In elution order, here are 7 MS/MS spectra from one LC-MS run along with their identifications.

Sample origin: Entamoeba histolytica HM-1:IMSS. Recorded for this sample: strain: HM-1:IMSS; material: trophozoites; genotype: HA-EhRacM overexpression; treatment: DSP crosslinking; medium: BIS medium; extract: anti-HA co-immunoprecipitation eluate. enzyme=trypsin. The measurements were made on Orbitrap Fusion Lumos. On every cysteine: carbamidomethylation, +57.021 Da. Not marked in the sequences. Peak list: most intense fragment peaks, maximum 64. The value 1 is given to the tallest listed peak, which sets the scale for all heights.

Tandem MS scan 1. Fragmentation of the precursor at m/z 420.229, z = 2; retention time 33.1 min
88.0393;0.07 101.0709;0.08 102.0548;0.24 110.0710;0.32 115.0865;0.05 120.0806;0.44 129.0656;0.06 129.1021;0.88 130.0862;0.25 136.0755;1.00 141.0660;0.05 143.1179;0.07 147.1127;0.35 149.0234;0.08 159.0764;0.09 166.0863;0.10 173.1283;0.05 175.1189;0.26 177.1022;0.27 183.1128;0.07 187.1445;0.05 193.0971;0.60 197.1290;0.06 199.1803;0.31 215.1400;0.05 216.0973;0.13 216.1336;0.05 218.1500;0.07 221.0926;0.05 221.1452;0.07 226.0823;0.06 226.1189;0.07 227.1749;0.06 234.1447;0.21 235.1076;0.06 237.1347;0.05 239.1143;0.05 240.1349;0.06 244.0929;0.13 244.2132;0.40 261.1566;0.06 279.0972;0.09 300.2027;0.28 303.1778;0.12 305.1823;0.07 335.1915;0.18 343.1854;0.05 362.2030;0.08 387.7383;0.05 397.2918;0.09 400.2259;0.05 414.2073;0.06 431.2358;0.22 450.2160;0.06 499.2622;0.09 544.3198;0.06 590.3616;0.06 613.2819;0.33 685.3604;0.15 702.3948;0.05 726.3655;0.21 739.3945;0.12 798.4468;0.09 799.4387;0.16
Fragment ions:
- 147.1127: y1 +K
- 234.1447: y2 +S
- 335.1915: y3 +T
- 450.2160: y4 +D
- 613.2819: y5 +Y
- 726.3655: y6 +L
- 227.1749: b2 +IL
- 129.1021: y1-H2O
- 130.0862: y1-NH3
- 216.1336: y2-H2O
- 199.1803: a2
- 88.0393: imm(D)
- 136.0755: imm(Y)
Candidates, best first: {"ILYDTSK": "99%"}
Chemical formula: C38H62N8O13 | Matched intensity: 39% | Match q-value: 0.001 | Organism: Entamoeba histolytica | Order not fixed by the main ion series: none
Probably mixed in: GYNELSVHTNK [z=3] - b2 221.0926, y2 261.1566, y3 362.2030, y4 499.2622, y6 685.3604, y7 798.4468

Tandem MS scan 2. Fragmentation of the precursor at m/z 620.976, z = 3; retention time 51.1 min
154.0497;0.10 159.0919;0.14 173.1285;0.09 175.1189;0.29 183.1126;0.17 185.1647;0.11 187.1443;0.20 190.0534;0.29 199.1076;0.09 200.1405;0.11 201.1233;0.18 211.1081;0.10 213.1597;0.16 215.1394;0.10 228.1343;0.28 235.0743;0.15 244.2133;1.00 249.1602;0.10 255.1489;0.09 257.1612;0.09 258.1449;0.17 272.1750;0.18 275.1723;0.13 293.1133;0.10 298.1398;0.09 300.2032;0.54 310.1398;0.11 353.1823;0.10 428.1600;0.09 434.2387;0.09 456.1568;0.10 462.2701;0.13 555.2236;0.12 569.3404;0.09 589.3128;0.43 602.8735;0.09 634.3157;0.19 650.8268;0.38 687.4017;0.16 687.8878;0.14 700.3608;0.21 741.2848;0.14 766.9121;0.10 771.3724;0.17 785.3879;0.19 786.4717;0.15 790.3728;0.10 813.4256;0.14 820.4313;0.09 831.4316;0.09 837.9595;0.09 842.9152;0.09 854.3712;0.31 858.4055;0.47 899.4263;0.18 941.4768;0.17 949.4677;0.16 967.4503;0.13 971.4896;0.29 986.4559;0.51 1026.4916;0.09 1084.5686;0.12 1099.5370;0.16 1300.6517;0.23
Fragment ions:
- 175.1189: y1 +R
- 634.3157: y5
- 771.3724: y6 +H
- 858.4055: y7 +S
- 971.4896: y8 +I
- 1084.5686: y9 +I
- 1300.6517: y11 +SE
- 650.8268: y11^2+
- 700.3608: y12^2+ +V
- 228.1343: b2 +IN
- 211.1081: b2-NH3
- 298.1398: b3-NH3
- 200.1405: a2
Candidates, best first: {"INSM[Oxidation]VSEIISHQTTER": "99%"}
Chemical formula: C76H129N23O29S | Matched intensity: 25% | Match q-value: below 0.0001 | Organism: Entamoeba histolytica | Order not fixed by the main ion series: I1-N2, S3-M4, S6-E7, Q12-E15

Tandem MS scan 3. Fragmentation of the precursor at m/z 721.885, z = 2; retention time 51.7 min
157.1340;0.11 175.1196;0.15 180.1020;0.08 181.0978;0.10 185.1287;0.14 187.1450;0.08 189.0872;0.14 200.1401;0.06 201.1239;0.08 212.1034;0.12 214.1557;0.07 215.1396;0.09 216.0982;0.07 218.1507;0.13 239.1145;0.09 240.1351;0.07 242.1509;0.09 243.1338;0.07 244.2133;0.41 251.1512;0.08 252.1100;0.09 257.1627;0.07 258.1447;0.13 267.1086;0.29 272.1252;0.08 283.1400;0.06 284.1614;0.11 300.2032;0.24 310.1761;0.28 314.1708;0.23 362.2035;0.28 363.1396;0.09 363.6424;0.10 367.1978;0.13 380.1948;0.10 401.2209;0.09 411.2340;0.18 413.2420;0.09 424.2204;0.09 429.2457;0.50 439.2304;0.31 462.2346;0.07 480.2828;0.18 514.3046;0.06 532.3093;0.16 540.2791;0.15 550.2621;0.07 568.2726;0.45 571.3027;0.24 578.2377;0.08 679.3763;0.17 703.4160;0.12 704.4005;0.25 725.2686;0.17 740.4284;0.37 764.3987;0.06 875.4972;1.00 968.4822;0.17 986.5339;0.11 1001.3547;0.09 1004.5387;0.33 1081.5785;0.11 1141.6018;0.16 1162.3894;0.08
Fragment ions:
- 362.2035: y3 +SQK
- 532.3093: y5 +GI
- 679.3763: y6 +F
- 875.4972: y8 +PV
- 1004.5387: y9 +E
- 1141.6018: y10 +H
- 571.3027: y10^2+
- 189.0872: b2 +TS
- 439.2304: b4 +LH
- 568.2726: b5 +E
- 764.3987: b7 +PV
- 968.4822: b9 +FG
- 1081.5785: b10 +I
- 257.1627: y2-H2O
- 258.1447: y2-NH3
- 514.3046: y5-H2O
- 429.2457: y8-H2O^2+
- 986.5339: y9-H2O
- 284.1614: b3-H2O
- 550.2621: b5-H2O
- 411.2340: a4
- 540.2791: a5
- 201.1239: internal-SL
- 216.0982: internal-SQ
- 239.1145: internal-HE-CO
- 251.1512: internal-LH
- 267.1086: internal-HE
- 380.1948: internal-LHE
- 401.2209: internal-PVFG
Candidates, best first: {"TSLHEPVFGISQK": "99%"}
Chemical formula: C65H103N17O20 | Matched intensity: 55% | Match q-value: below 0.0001 | Organism: Entamoeba histolytica | Order not fixed by the main ion series: T1-S2, P6-V7, S11-K13

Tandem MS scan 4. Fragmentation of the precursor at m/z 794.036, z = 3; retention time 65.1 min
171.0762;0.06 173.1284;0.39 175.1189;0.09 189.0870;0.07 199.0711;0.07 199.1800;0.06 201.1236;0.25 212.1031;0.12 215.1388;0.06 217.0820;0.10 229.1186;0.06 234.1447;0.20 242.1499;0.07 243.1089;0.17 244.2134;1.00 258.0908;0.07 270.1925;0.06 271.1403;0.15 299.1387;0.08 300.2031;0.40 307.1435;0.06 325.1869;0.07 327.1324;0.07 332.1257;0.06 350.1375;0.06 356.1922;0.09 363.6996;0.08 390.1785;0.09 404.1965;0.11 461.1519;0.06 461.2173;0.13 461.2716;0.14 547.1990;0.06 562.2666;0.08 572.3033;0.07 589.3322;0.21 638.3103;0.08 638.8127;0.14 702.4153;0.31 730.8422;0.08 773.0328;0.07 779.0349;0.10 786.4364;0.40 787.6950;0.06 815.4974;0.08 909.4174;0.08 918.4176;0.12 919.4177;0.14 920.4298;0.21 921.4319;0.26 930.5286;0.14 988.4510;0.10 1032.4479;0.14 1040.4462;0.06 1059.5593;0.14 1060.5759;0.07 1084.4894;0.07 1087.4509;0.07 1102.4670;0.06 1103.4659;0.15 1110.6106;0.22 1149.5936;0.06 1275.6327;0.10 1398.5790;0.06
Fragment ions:
- 234.1447: y2 +SK
- 461.2716: y4 +NI
- 589.3322: y5 +Q
- 702.4153: y6 +I
- 815.4974: y7 +I
- 930.5286: y8 +D
- 1059.5593: y9 +E
- 1275.6327: y11 +SE
- 201.1236: b2 +SI
- 572.3033: y5-NH3
- 1087.4509: b10-H2O
- 173.1284: a2
- 356.1922: internal-IQN
- 461.1519: internal-SEED
Candidates, best first: {"SITSENDQTESEEDIIQNISK": "90%"}
Chemical formula: C96H158N26O44 | Matched intensity: 26% | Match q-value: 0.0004 | Organism: Entamoeba histolytica | Order not fixed by the main ion series: S1-I2, T3-E10, S11-E12, N18-I19, S20-K21

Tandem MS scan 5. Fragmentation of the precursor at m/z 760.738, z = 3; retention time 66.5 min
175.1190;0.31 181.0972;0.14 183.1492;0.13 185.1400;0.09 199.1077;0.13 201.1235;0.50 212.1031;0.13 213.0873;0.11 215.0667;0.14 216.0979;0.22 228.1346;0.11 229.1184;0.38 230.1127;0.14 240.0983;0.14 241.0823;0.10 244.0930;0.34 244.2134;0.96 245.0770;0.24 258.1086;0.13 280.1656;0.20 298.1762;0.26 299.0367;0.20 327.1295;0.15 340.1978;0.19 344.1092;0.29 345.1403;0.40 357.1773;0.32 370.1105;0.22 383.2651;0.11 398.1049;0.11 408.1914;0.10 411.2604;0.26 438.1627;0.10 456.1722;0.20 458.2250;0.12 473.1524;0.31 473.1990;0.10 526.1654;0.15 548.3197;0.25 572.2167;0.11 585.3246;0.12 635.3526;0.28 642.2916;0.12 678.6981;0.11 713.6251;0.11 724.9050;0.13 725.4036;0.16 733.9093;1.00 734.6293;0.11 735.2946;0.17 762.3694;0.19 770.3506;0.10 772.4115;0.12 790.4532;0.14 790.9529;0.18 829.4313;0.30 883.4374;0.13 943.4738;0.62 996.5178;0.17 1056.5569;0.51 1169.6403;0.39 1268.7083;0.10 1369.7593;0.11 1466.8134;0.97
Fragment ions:
- 175.1190: y1 +R
- 548.3197: y4 +PLY
- 635.3526: y5 +S
- 772.4115: y6 +H
- 829.4313: y7 +G
- 943.4738: y8 +N
- 1056.5569: y9 +I
- 1169.6403: y10 +I
- 585.3246: y10^2+
- 1268.7083: y11 +V
- 1369.7593: y12 +T
- 1466.8134: y13 +P
- 733.9093: y13^2+
- 790.4532: y14^2+ +I
- 229.1184: b2 +VE
- 357.1773: b3 +Q
- 458.2250: b4 +T
- 724.9050: y13-H2O^2+
- 725.4036: y13-NH3^2+
- 201.1235: a2
- 181.0972: internal-PT-H2O
- 199.1077: internal-PT
- 212.1031: internal-QT-H2O
- 216.0979: internal-TN
- 228.1346: internal-IN
- 230.1127: internal-QT
- 240.0983: internal-EQ-H2O
- 244.0930: internal-NE
- 258.1086: internal-EQ
- 280.1656: internal-PTV-H2O
- 298.1762: internal-PTV
- 327.1295: internal-TNE-H2O
- 345.1403: internal-TNE
- 411.2604: internal-IPTV
- 473.1990: internal-EQTN
- 790.9529: y14^2+ isotope
Candidates, best first: {"VEQTNEIPTVIINGHSPLYR": "99%"}
Chemical formula: C101H162N28O32 | Matched intensity: 66% | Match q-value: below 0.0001 | Organism: Entamoeba histolytica | Order not fixed by the main ion series: V1-E2, N5-E6, P17-Y19

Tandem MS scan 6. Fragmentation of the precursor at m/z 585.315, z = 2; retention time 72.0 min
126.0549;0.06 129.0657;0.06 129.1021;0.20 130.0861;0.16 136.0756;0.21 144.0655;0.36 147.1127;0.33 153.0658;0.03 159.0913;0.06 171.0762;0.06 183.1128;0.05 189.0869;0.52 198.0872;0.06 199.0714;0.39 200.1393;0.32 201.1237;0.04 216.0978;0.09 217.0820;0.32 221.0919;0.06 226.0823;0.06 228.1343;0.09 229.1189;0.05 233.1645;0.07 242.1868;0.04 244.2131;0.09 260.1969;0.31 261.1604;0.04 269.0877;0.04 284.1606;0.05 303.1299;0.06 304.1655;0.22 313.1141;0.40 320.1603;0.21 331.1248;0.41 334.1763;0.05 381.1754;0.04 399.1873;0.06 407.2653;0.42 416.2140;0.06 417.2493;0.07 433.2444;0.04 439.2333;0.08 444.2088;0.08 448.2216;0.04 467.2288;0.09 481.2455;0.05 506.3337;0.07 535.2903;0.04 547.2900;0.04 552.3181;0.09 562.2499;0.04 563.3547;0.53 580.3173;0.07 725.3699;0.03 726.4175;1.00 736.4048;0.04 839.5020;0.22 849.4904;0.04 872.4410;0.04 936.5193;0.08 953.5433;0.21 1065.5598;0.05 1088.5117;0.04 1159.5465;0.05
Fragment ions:
- 147.1127: y1 +K
- 260.1969: y2 +L
- 407.2653: y3 +F
- 506.3337: y4 +V
- 563.3547: y5 +G
- 726.4175: y6 +Y
- 839.5020: y7 +I
- 953.5433: y8 +N
- 217.0820: b2 +DT
- 331.1248: b3 +N
- 444.2088: b4 +I
- 129.1021: y1-H2O
- 130.0861: y1-NH3
- 242.1868: y2-H2O
- 936.5193: y8-NH3
- 199.0714: b2-H2O
- 313.1141: b3-H2O
- 189.0869: a2
- 303.1299: a3
- 416.2140: a4
- 198.0872: internal-TN-H2O
- 200.1393: internal-NI-CO
- 216.0978: internal-TN
- 221.0919: internal-YG
- 228.1343: internal-NI
- 233.1645: internal-FL-CO
- 261.1604: internal-FL
- 304.1655: internal-GVF
- 320.1603: internal-YGV
- 334.1763: internal-IYG
- 417.2493: internal-GVFL
- 433.2444: internal-IYGV
- 448.2216: internal-NIYG
- 467.2288: internal-YGVF
- 136.0756: imm(Y)
Candidates, best first: {"DTNIYGVFLK": "99%"}
Chemical formula: C55H84N12O16 | Matched intensity: 80% | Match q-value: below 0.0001 | Organism: Entamoeba histolytica | Order not fixed by the main ion series: D1-T2

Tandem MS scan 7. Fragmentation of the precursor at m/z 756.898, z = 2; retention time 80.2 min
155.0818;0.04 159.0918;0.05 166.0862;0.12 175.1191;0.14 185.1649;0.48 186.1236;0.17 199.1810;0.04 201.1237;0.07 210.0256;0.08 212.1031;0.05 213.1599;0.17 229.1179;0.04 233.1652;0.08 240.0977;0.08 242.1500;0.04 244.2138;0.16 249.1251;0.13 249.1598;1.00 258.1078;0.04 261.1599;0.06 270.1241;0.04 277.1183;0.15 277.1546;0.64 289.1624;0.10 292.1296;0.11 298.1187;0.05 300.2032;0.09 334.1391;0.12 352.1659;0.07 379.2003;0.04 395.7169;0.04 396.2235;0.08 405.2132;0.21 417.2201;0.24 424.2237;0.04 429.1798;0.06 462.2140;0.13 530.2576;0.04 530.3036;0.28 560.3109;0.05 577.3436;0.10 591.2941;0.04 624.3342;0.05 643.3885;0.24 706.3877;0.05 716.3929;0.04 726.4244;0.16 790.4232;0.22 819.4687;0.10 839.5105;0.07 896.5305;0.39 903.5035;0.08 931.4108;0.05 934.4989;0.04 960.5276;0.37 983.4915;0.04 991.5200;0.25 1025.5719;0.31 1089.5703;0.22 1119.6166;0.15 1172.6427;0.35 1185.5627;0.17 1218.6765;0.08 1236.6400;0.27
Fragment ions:
- 175.1191: y1 +R
- 289.1624: y2 +N
- 417.2201: y3 +Q
- 530.3036: y4 +L
- 643.3885: y5 +I
- 790.4232: y6 +M[Oxidation]
- 395.7169: y6^2+
- 903.5035: y7 +L
- 960.5276: y8 +G
- 1089.5703: y9 +E
- 1236.6400: y10 +F
- 277.1546: b2 +YL
- 424.2237: b3 +F
- 983.4915: b8
- 726.4244: y6-CH4SO
- 839.5105: y7-CH4SO
- 896.5305: y8-CH4SO
- 1025.5719: y9-CH4SO
- 1172.6427: y10-CH4SO
- 249.1598: a2
- 396.2235: a3
- 233.1652: internal-LF-CO
- 242.1500: internal-LQ
- 249.1251: internal-FE-CO
- 261.1599: internal-LF
- 277.1183: internal-FE
- 334.1391: internal-FEG
Candidates, best first: {"YLFEGLM[Oxidation]ILQNR": "99%"}
Chemical formula: C69H109N17O19S | Matched intensity: 62% | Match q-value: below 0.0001 | Organism: Entamoeba histolytica | Order not fixed by the main ion series: Y1-L2